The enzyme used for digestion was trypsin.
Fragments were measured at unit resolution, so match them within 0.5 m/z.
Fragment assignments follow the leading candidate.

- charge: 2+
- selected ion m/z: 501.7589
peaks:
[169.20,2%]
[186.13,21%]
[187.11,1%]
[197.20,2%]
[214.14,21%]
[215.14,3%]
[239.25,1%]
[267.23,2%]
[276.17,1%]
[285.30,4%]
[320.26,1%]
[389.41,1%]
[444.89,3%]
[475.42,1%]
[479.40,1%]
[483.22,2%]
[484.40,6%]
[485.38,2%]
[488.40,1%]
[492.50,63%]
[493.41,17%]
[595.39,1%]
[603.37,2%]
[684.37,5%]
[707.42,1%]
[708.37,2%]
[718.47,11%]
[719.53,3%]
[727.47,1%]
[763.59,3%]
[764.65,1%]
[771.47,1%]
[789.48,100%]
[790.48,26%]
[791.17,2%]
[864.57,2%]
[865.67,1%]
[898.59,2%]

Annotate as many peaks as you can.
718.47 → y6
789.48 → y7
444.89 → y8++
214.14 → b2
285.30 → b3
727.47 → b7
186.13 → a2
492.50 → precursor-H2O++
719.53 → y6 isotope
790.48 → y7 isotope

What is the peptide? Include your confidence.
NVADDVIEK, probability 99%

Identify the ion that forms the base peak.
Peak at m/z 789.48, assigned y7: the last 7 residues (ADDVIEK), charge 1+.

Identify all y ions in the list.
y6, y7 and y8.

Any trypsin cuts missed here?
Zero.

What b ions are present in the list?
b2, b3 and b7.